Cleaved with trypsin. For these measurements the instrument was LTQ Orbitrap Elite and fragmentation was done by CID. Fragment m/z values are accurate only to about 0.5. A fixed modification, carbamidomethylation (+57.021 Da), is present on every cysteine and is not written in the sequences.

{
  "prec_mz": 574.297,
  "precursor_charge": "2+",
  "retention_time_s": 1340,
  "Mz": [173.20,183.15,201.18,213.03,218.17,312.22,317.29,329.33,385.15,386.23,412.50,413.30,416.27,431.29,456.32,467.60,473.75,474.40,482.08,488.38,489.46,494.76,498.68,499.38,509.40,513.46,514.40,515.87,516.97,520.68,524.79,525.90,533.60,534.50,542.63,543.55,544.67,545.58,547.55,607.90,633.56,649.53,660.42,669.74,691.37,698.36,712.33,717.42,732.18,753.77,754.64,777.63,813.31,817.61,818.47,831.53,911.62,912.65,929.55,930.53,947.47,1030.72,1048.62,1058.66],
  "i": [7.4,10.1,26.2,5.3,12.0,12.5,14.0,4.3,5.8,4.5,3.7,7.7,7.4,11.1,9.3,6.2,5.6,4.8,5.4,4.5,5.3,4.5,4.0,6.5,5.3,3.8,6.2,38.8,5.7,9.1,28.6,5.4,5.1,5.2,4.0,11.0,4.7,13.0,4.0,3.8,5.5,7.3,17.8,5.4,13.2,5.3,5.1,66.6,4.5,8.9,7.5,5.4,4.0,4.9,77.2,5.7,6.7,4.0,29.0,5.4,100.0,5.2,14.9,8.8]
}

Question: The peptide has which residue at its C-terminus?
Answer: K = lysine.

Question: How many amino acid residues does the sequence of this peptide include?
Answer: Length: 11 residues.

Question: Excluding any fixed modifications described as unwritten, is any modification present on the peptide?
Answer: No, nothing to report.

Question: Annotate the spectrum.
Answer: 218.17 -> y2 +AK; 317.29 -> y3 +V; 416.27 -> y4 +V; 660.42 -> y6 +DE; 717.42 -> y7 +G; 818.47 -> y8 +T; 947.47 -> y9 +E; 474.40 -> y9++; 1048.62 -> y10 +T; 524.79 -> y10++; 201.18 -> b2 +VT; 431.29 -> b4 +ET; 488.38 -> b5 +G; 831.53 -> b8 +DEV; 929.55 -> y9-H2O; 515.87 -> y10-H2O++; 183.15 -> b2-H2O; 312.22 -> b3-H2O; 413.30 -> b4-H2O; 173.20 -> a2

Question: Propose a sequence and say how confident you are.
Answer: VTETGDEVVAK
How sure: very high, 99%

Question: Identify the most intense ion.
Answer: The peak at m/z 947.47 comes from y9, that is, the last 9 residues (ETGDEVVAK), charge 1+.